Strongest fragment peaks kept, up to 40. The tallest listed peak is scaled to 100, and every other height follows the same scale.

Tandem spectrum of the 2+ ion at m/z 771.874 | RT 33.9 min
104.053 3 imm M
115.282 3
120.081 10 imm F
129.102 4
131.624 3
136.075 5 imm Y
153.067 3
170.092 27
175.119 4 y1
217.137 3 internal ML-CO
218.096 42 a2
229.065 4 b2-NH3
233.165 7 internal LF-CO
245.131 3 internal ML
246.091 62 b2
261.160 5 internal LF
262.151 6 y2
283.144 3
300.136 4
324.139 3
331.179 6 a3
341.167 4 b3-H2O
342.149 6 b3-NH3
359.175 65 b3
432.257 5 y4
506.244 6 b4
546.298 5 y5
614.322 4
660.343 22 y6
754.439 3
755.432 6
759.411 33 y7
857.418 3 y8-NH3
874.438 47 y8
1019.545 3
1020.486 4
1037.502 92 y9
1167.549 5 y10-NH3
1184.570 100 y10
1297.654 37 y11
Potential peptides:
1) NMLFYDVNNGISR (confidence 0.99)
Modifications: none | Monoisotopic mass: 1541.7297 Da | Bond coverage: 10 of 12 | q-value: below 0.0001 | Source protein: Urocanate hydratase (hutU, F0RD00) | Protein positions: 614-626 | Order not shown by the fragments: N1-M2, G10-I11

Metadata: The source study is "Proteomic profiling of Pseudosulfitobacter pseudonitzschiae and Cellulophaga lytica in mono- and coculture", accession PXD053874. Organisms in this study: Cellulophaga lytica and Pseudosulfitobacter pseudonitzschiae. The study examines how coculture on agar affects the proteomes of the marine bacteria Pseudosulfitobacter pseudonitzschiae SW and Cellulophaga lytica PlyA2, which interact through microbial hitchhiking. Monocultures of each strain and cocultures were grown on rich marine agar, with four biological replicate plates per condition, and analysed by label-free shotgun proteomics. Sample conditions: material: cells from agar colonies; medium: RMAR agar (1.2% agar). Proteolysis was carried out with trypsin. Precursors were fragmented using HCD; instrument: Orbitrap Exploris 480.